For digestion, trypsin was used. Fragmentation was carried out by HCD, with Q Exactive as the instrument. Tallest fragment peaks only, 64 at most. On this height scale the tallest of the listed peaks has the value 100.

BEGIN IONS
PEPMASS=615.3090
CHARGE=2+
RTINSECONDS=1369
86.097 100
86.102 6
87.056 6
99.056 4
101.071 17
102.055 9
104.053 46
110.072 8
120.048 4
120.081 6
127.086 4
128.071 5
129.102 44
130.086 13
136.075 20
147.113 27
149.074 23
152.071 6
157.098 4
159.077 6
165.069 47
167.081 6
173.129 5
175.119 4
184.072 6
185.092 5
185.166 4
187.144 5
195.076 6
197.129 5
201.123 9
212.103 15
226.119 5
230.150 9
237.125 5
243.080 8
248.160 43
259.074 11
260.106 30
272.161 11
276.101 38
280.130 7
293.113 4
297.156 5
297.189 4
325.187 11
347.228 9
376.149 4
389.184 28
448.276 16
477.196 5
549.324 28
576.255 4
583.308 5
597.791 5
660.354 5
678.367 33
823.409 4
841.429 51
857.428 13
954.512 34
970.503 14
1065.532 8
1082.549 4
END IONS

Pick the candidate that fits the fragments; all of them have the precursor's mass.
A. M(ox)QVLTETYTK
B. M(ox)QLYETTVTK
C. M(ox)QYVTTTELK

The answer is M(ox)QLYETTVTK, option B.

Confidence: 99%
Peak identities: 147.11 = y1, 248.16 = y2, 347.23 = y3, 448.28 = y4, 549.32 = y5, 678.37 = y6, 841.43 = y7, 954.51 = y8, 276.10 = b2, 389.18 = b3, 129.10 = y1-H2O, 130.09 = y1-NH3, 230.15 = y2-H2O, 660.35 = y6-H2O, 212.10 = b2-CH4SO, 259.07 = b2-NH3, 325.19 = b3-CH4SO, 120.05 = a1, 583.31 = prec-CH4SO^2, 173.13 = internal TV-CO, 201.12 = internal TV, 293.11 = internal YE, 86.10 = Imm-L/I, 101.07 = Imm-Q, 102.06 = Imm-E, 104.05 = Imm-M, 136.08 = Imm-Y